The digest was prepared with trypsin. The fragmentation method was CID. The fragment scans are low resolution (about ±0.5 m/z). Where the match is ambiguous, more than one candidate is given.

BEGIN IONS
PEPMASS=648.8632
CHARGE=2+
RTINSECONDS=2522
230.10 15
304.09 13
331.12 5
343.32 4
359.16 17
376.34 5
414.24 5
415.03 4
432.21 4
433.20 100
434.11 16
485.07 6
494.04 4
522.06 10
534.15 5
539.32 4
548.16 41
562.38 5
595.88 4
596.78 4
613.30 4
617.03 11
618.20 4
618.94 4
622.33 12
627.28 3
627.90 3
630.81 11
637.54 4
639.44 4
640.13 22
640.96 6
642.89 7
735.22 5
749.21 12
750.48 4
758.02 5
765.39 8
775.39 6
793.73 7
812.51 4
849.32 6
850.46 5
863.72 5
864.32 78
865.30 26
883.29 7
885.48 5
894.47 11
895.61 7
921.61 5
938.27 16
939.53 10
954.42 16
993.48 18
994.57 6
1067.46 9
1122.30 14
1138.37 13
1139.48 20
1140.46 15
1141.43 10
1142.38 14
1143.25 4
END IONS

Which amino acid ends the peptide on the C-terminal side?
Residue: arginine (R).

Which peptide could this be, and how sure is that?
(+229.16)-LAAHLEEER
Posterior probability: 0.90

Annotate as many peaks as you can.
304.09 = y2, 343.32 = b1, 414.24 = b2, 433.20 = y3, 434.11 = y3 M+1, 622.33 = b4, 640.13 = prec-H2O^2+, 864.32 = b6, 865.30 = b6 M+1, 883.29 = y7, 954.42 = y8, 993.48 = b7, 994.57 = b7 M+1

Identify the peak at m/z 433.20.
m/z: 433.20 | Ion: y3 | Description: the last 3 residues (EER), charge 1+

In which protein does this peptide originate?
Cortactin-binding protein 2 (Cttnbp2, B9EJA2, Mus musculus), residues 155 to 163.

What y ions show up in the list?
y2, y3, y7 and y8.

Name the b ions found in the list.
b1, b2, b4, b6 and b7.